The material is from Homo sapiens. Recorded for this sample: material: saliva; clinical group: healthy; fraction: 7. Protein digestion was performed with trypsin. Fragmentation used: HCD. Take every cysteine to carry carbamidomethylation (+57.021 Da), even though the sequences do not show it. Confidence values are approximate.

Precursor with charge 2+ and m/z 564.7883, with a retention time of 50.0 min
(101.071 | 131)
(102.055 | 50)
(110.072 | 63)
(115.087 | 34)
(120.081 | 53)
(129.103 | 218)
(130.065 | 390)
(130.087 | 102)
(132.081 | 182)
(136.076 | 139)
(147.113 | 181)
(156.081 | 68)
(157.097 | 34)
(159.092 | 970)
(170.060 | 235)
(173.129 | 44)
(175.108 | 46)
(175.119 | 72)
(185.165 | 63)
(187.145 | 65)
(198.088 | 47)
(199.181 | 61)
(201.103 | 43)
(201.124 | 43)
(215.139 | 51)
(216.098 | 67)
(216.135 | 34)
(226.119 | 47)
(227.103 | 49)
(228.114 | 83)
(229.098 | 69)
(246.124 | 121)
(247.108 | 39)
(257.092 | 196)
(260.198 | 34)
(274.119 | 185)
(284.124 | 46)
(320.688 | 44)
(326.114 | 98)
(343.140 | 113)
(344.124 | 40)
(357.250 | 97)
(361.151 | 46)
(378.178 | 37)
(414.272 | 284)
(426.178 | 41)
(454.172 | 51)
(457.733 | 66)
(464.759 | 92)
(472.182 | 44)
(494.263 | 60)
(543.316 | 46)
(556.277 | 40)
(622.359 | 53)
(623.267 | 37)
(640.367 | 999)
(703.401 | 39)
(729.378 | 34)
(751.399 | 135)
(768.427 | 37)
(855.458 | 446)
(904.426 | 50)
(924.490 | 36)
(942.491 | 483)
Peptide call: WSSQPEGPLK (prob. 0.99)
Modifications: none; Theoretical neutral mass: 1127.5611 Da; Precursor mass error: +0.8 ppm; Share of listed intensity explained: 65%; Taxon: Homo sapiens; Precursor neutral mass: 1127.562 Da; Stretches of unproven order: none
Ion assignments: y6 at 640.367, Imm-W at 159.092, y9 at 942.491, y8 at 855.458, y4 at 414.272, y1-H2O at 129.103, b2 at 274.119, y1 at 147.113, y7-NH3 at 751.399, Imm-Q at 101.071, a2 at 246.124, b3-H2O at 343.140, y1-NH3 at 130.087, y3 at 357.250, internal SQ at 216.098, internal PEGPL at 494.263, y6-H2O at 622.359, Imm-E at 102.055, internal PE at 227.103, internal SQ-H2O at 198.088, internal QP at 226.119, internal PEG at 284.124, b3 at 361.151, y5 at 543.316, y6²⁺ at 320.688, b4-NH3 at 472.182, precursor-NH3²⁺ at 556.277, y7 at 768.427, y2 at 260.198